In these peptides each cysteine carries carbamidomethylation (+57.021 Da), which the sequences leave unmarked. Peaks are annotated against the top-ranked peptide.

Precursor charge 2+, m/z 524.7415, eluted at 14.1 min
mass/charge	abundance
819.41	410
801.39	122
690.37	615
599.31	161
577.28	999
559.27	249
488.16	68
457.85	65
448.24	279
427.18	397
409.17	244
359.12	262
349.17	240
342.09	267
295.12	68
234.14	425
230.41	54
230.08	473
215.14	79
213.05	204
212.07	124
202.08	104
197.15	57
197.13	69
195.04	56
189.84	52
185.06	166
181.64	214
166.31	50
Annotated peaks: 234.14 is y2, 349.17 is y3, 448.24 is y4, 577.28 is y5, 690.37 is y6, 819.41 is y7, 230.08 is b2, 359.12 is b3, 559.27 is y5-H2O, 801.39 is y7-H2O, 212.07 is b2-H2O, 213.05 is b2-NH3, 342.09 is b3-NH3, 202.08 is a2
Sequence: DNEIEVDSK
Match confidence: 0.99
Modifications: none
Formula: C42H69N11O20
Precursor error: -3.4 ppm
Bond coverage: 6 of 8
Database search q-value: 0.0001
Measured neutral mass: 1047.468 Da
Residues the ladder does not order: D1-N2, S8-K9

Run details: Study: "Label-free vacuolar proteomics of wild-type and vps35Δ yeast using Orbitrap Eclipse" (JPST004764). Material from Saccharomyces cerevisiae was analysed. Conditions of this sample: strain: BY4741; material: isolated vacuoles; genotype: vps35 deletion; time: stationary phase. Cleaved with trypsin. Fragmentation by HCD; spectra measured on Orbitrap Eclipse.